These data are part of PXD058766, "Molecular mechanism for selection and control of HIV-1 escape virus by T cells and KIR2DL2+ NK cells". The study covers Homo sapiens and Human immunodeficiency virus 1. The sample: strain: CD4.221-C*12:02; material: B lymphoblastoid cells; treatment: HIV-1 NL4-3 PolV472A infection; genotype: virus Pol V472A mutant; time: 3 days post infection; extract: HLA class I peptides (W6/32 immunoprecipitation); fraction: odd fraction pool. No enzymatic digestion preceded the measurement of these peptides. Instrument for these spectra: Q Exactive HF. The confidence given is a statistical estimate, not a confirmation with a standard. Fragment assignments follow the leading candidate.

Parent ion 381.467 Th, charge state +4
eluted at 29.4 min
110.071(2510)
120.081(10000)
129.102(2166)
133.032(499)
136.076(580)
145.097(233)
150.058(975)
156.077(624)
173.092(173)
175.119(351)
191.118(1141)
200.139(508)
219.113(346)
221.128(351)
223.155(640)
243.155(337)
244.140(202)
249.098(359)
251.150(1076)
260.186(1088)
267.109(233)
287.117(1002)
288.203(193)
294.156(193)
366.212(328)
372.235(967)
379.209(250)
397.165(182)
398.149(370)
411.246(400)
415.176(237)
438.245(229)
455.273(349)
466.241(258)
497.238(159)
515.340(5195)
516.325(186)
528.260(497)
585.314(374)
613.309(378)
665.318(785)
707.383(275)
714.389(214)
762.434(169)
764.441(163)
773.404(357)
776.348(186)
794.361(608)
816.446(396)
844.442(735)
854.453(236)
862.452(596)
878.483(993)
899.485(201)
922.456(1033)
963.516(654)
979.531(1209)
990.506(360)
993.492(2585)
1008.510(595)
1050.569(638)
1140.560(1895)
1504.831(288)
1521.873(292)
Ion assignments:
m/z 175.12: y1 +R
m/z 288.20: y2 +I
m/z 515.34: y4 +AR
m/z 366.21: y6++ +TD
m/z 878.48: y7 +F
m/z 979.53: y8 +T
m/z 1050.57: y9 +A
m/z 244.14: b2 +RS
m/z 372.24: b3 +K
m/z 1008.51: b9
m/z 714.39: y6-NH3
m/z 455.27: b4-H2O
m/z 990.51: b9-H2O
m/z 145.10: internal TA-CO
m/z 173.09: internal TA
m/z 120.08: imm. F
Top candidate: RSKTATFTDARIR (very strong)
Mods: none | Monoisotopic mass: 1521.8376 Da | Species: Homo sapiens | Precursor neutral mass: 1521.839 Da | Residues whose order the peaks leave open: R1-S2, T8-D9, A10-R11
Likely co-fragmented peptide: FAKEHLQHM, 3+, precursor 380.86. Ions: y1 150.06, b2 219.11, y2 287.12, y3 415.18, y4 528.26, b5 613.31, y5 665.32, y6 794.36, b7 854.45, y7 922.46, y8 993.49